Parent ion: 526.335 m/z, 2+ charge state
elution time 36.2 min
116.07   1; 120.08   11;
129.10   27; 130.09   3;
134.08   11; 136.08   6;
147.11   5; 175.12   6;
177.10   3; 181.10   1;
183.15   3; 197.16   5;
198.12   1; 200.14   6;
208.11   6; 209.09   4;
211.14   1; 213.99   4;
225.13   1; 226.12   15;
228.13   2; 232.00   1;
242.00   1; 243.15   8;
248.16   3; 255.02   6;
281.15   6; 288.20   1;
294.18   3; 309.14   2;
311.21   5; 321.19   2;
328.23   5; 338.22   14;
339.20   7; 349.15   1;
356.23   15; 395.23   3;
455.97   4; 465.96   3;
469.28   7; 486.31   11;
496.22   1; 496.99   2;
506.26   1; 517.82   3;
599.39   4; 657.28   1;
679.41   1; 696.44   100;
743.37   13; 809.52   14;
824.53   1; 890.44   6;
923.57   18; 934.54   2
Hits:
#1 KNIPIPTLR | high, 99%
Elemental formula: C48H86N14O12; Backbone bonds with an ion: 7 of 8; Organism: Homo sapiens; Observed mass: 1050.655 Da
Peak assignments:
116.07   1 <?>; 120.08   11 <?>;
129.10   27 <?>; 130.09   3 <?>;
134.08   11 <?>; 136.08   6 <?>;
147.11   5 <?>; 175.12   6 <y1+>;
177.10   3 <?>; 181.10   1 <?>;
183.15   3 <internal IP-CO>; 197.16   5 <?>;
198.12   1 <?>; 200.14   6 <internal NI-CO>;
208.11   6 <?>; 209.09   4 <?>;
211.14   1 <internal IP>; 213.99   4 <?>;
225.13   1 <b2-H2O+>; 226.12   15 <b2-NH3+>;
228.13   2 <internal NI>; 232.00   1 <?>;
242.00   1 <?>; 243.15   8 <b2+>;
248.16   3 <?>; 255.02   6 <?>;
281.15   6 <?>; 288.20   1 <y2+>;
294.18   3 <?>; 309.14   2 <?>;
311.21   5 <?>; 321.19   2 <?>;
328.23   5 <a3+>; 338.22   14 <b3-H2O+>;
339.20   7 <b3-NH3+>; 349.15   1 <?>;
356.23   15 <b3+>; 395.23   3 <?>;
455.97   4 <?>; 465.96   3 <?>;
469.28   7 <y4-NH3+>; 486.31   11 <y4+>;
496.22   1 <?>; 496.99   2 <?>;
506.26   1 <?>; 517.82   3 <precursor-NH3++>;
599.39   4 <y5+>; 657.28   1 <?>;
679.41   1 <y6-NH3+>; 696.44   100 <y6+>;
743.37   13 <?>; 809.52   14 <y7+>;
824.53   1 <?>; 890.44   6 <?>;
923.57   18 <y8+>; 934.54   2 <?>

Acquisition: The sample originates from Homo sapiens. These are HCD spectra.